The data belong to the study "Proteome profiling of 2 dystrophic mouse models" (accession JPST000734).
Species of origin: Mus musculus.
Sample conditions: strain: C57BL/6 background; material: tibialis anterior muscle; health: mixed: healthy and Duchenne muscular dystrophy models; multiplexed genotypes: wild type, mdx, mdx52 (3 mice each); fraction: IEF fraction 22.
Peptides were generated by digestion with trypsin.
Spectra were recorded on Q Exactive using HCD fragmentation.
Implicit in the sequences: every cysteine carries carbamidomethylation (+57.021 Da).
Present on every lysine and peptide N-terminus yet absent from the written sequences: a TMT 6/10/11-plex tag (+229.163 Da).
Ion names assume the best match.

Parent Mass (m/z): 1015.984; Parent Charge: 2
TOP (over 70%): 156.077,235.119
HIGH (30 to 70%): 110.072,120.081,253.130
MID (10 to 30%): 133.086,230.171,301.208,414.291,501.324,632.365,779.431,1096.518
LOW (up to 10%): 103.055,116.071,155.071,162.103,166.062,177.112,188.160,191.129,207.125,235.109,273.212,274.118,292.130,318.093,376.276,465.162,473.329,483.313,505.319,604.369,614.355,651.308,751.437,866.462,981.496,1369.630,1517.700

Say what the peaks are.
110.072: Imm-H, 120.081: Imm-F, 156.077: y1, 230.171: tag ion, 235.109: int. FS, 235.119: y2-H2O, 253.130: y2, 273.212: a1, 274.118: int. FGS-H2O, 292.130: int. FGS, 301.208: b1, 318.093: int. SDD, 414.291: b2, 465.162: int. FSDD, 473.329: a3, 483.313: b3-H2O, 501.324: b3, 604.369: a4, 614.355: b4-H2O, 632.365: b4, 751.437: a5, 779.431: b5, 866.462: b6, 981.496: b7, 1096.518: b8, 1369.630: b11-H2O

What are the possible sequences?
ALSMFSDDFGSFMLPH
Confidence: 99%

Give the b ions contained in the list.
b1, b2, b3, b4, b5, b6, b7 and b8.

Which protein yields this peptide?
Heat shock protein beta-7 (Hspb7, P35385), residues 43 to 58.